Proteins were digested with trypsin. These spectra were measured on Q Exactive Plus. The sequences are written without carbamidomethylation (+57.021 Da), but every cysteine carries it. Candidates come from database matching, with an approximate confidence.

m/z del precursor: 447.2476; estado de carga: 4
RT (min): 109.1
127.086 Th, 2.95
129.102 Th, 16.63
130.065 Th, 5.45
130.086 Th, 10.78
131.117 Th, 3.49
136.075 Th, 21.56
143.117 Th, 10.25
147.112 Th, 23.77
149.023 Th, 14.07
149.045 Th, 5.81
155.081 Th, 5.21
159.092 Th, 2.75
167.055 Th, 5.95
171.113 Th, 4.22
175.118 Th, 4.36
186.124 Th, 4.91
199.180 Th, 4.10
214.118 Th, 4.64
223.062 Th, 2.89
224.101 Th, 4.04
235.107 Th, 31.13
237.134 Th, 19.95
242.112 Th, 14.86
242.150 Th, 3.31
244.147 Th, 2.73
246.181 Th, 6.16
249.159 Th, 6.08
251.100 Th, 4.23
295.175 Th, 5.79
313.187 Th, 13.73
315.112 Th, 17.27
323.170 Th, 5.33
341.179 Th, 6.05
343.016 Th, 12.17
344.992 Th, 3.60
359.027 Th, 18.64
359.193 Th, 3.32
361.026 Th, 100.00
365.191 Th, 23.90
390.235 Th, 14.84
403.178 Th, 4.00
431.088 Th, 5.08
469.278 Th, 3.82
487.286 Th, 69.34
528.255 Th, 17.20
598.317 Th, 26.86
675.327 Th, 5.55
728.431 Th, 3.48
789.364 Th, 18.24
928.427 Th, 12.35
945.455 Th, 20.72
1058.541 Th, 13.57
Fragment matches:
y1: 147.112
y2: 246.181
y4: 390.235
y5: 487.286
y5^2: 244.147
y7: 728.431
b2: 237.134
b3: 365.191
b4: 528.255
b5: 675.327
b6: 789.364
b8: 945.455
b9: 1058.541
y1-18: 129.102
y1-17: 130.086
y5-18: 469.278
y6-17: 598.317
b8-17: 928.427
PG-28 internal: 127.086
GL-28 internal: 143.117
PG internal: 155.081
GL internal: 171.113
NV-28 internal: 186.124
NV internal: 214.118
PGS-18 internal: 224.101
PGS internal: 242.112
IQ internal: 242.150
PGSV internal: 341.179
Y immonium: 136.075
First choice: VHQYFNVGLIQPGSVK, secure, 99%
Mods: none | Theoretical neutral mass: 1784.9574 Da | Cleavages seen: 11 of 15 | Order not fixed by the main ion series: V1-H2, V7-G8, I10-Q11, G13-S14